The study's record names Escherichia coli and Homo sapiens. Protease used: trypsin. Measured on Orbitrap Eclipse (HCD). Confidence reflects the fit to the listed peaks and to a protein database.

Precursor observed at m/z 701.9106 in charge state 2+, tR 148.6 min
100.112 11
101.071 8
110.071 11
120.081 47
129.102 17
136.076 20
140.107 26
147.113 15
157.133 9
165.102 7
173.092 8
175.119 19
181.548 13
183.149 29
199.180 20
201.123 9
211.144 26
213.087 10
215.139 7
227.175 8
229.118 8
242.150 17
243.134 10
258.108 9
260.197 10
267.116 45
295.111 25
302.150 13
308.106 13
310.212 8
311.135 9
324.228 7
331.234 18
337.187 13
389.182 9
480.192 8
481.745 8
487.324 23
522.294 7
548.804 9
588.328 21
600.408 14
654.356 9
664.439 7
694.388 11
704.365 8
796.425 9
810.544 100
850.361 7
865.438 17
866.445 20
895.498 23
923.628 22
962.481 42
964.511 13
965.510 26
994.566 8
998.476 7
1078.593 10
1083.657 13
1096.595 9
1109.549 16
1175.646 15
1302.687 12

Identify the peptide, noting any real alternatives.
ATFC(cam)LPILGVK(prop)K
Match probability: 0.90
Lower-ranked matches: none found

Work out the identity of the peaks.
120.081 imm F; 129.102 y1-H2O; 147.113 y1; 173.092 b2; 302.150 b3-H2O; 324.228 internal-LPI; 331.234 y2; 480.192 b4; 487.324 y4; 600.408 y5; 664.439 internal-PILGVK(prop); 810.544 y7; 923.628 y8; 1083.657 y9

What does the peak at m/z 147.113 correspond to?
The signal at m/z 147.113 corresponds to y1, namely the last residue (K), charge 1+.

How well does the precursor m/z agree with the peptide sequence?
Theory gives m/z 701.9100; the error is then +0.9 ppm.

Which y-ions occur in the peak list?
y1, y2, y4, y5, y7, y8 and y9.